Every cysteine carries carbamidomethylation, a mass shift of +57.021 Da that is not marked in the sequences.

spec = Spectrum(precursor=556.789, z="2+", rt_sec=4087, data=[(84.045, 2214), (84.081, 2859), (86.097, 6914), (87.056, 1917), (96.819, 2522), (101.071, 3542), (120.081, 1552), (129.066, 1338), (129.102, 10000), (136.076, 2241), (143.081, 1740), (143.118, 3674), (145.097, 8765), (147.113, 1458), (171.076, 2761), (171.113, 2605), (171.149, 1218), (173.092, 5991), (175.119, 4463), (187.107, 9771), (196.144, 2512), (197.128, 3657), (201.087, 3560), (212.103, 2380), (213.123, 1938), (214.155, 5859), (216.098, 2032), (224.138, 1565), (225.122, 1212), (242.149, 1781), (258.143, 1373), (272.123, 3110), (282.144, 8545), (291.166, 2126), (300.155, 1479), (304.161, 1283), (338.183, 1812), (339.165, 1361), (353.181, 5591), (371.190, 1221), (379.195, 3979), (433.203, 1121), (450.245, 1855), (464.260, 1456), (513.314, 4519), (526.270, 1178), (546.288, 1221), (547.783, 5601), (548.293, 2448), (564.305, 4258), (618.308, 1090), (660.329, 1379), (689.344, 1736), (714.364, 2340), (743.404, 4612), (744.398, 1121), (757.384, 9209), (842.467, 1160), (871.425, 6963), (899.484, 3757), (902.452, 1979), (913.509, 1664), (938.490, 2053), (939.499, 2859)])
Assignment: QINPNIEER (0.99)
Backbone bonds with an ion: 7 of 8 | Neutral mass: 1111.563 Da
Matched peaks: 175.119 -> y1, 304.161 -> y2, 433.203 -> y3, 546.288 -> y4, 660.329 -> y5, 757.384 -> y6, 379.195 -> y6++, 871.425 -> y7, 242.149 -> b2, 224.138 -> b2-H2O, 225.122 -> b2-NH3, 338.183 -> b3-H2O, 339.165 -> b3-NH3, 101.071 -> a1, 214.155 -> a2, 547.783 -> prec-H2O++, 84.045 -> imm(E-H2O), 86.097 -> imm(L/I), 87.056 -> imm(N)

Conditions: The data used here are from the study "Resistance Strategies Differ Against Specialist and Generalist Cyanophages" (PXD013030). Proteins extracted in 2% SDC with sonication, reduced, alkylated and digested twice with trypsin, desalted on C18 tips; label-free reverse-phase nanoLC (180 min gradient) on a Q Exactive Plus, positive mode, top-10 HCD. Conditions of this sample: organism: Synechococcus; treatment: cyanophage infection. The digestion used trypsin. MS2 fragmentation method: HCD.